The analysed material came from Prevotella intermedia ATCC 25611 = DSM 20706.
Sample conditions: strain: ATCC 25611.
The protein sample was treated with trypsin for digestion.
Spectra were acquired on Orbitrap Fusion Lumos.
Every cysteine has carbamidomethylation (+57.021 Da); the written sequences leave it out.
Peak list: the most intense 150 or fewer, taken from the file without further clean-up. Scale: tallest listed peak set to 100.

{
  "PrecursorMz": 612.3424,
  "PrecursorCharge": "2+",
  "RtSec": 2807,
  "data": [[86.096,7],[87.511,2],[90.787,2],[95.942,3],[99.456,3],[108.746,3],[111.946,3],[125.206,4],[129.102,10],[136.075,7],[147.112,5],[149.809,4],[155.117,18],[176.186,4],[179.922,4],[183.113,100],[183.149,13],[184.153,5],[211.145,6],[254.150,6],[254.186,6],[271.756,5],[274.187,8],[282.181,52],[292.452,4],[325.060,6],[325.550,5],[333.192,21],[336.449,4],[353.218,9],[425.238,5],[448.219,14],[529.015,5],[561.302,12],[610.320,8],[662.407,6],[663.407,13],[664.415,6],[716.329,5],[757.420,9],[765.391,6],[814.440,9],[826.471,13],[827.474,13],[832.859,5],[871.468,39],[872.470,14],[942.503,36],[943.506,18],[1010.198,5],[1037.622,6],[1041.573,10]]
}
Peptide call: [Delta:H(2)C(2)]-VGVAGGPVIDWK, probability 85%
Calculated monoisotopic mass: 1222.6710 Da
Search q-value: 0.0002
Neutral mass: 1222.670 Da
Residues whose order the peaks leave open: V1-G2, P7-V8
Fragment matches: imm(L/I) 86.096, y1-H2O 129.102, y1 147.112, a2 155.117, b2 183.113, internal GPV 254.150, a3 254.186, b3 282.181, y2 333.192, b4 353.218, internal PVID 425.238, y3 448.219, y4 561.302, y6 757.420, y7 814.440, y8 871.468, y8 13C 872.470, y9 942.503, y9 13C 943.506, y10 1041.573